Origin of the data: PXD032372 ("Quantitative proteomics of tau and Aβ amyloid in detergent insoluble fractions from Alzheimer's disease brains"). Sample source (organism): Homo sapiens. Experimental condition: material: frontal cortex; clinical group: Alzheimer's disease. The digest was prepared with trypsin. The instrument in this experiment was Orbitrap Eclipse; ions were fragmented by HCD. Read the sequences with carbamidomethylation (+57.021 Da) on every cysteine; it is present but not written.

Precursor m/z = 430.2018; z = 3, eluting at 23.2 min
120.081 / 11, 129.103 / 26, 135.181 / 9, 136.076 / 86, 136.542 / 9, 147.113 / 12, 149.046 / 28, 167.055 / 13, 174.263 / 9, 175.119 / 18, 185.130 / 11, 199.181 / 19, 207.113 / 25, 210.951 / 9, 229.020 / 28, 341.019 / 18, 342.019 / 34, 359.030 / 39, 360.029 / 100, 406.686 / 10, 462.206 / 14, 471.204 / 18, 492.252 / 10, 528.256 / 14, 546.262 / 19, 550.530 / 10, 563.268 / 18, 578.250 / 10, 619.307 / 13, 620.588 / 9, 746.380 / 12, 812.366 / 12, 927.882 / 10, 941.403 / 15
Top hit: YALEEHENQR - almost certain, 99%
Modified residues: none
Monoisotopic mass: 1287.5844 Da
Precursor error: -0.6 ppm
Share of listed intensity explained: 36%
Backbone bonds with an ion: 5 of 9
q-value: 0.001
Protein: Protein unc-13 homolog C (UNC13C, Q8NB66)
Location: 1641-1650
Organism: Homo sapiens
Precursor neutral mass: 1287.584 Da
Peak assignments:
m/z 136.076: Y immonium
m/z 175.119: y1+
m/z 207.113: a2+
m/z 406.686: y6++
m/z 462.206: y7-H2O++
m/z 471.204: y7++
m/z 528.256: y4-H2O+
m/z 546.262: y4+
m/z 563.268: y9++
m/z 812.366: y6+
m/z 941.403: y7+